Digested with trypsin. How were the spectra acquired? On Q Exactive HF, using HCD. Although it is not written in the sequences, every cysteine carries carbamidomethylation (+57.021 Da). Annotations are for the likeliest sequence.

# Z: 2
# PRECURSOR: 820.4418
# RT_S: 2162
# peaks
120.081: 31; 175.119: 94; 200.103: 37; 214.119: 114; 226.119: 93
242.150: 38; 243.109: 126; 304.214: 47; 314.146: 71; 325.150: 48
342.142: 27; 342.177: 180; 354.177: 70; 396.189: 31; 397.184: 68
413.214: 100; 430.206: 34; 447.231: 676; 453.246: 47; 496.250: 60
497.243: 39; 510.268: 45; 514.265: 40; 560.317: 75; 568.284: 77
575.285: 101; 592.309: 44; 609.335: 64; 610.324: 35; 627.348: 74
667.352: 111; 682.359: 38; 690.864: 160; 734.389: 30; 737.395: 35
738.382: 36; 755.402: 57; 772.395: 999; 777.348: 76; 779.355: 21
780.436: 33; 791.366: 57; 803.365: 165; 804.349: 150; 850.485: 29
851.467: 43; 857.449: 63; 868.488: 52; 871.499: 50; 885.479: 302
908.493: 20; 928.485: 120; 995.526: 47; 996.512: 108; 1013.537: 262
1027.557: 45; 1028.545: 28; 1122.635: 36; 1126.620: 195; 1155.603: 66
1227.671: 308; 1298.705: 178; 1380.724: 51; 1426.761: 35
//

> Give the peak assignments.
- 560.32: y5
- 772.40: y7 +PD
- 885.48: y8 +I
- 1013.54: y9 +Q
- 1126.62: y10 +L
- 1227.67: y11 +T
- 1298.71: y12 +A
- 1426.76: y13 +Q
- 214.12: b2 +VN
- 342.18: b3 +Q
- 413.21: b4 +A
- 514.27: b5 +T
- 627.35: b6 +L
- 755.40: b7 +Q
- 868.49: b8 +I
- 995.53: y9-18
- 996.51: y9-17
- 325.15: b3-17
- 396.19: b4-17
- 496.25: b5-18
- 609.34: b6-18
- 610.32: b6-17
- 737.40: b7-18
- 738.38: b7-17
- 850.49: b8-18
- 851.47: b8-17
- 200.10: int QA
- 242.15: int LQ
- 243.11: int NQ
- 314.15: int NQA
- 568.28: int PDRQA
- 667.35: int PDRQAV

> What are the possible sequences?
VNQATLQIPDRQAVS
Assignment confidence: 0.99

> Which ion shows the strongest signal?
For m/z 772.395, the assignment is y7: the last 7 residues (PDRQAVS), charge 1+.

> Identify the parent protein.
Slr0552 protein (slr0552, Q55514), residues 173 to 187.

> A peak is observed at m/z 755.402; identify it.
m/z 755.402, ion b7, the first 7 residues (VNQATLQ), charge 1+.